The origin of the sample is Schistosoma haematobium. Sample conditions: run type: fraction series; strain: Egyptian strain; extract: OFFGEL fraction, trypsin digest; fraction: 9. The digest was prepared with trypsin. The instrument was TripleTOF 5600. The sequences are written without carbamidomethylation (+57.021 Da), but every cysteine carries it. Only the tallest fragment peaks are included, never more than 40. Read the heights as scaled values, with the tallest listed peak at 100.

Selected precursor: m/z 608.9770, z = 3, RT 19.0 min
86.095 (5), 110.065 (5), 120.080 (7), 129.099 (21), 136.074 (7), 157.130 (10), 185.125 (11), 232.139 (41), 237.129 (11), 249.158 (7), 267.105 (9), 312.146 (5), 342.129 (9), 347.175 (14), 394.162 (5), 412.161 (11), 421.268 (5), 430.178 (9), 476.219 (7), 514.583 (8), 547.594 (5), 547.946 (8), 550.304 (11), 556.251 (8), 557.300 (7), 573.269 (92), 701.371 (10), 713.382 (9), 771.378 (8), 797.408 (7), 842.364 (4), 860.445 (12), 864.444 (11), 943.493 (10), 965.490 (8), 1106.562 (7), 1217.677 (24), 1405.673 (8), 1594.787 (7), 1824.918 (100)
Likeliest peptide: ALVHEYFTYKPEDGR
Estimated confidence: 0.99
Other possibilities: none found
Modifications: none | Chemical formula: C84H121N21O25 | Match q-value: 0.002
Ion assignments:
232.14	y2 +GR
347.18	y3 +D
476.22	y4 +E
573.27	y5 +P
701.37	y6 +K
864.44	y7 +Y
965.49	y8 +T
771.38	y12^2
514.58	y12^3
185.13	b2 +AL
421.27	b4 +VH
550.30	b5 +E
713.38	b6 +Y
860.45	b7 +F
797.41	b13^2
556.25	y5-NH3
943.49	b8-H2O
1106.56	b9-H2O
157.13	a2
1824.92	p
430.18	int(HEY)
86.10	imm(L/I)
120.08	imm(F)
136.07	imm(Y)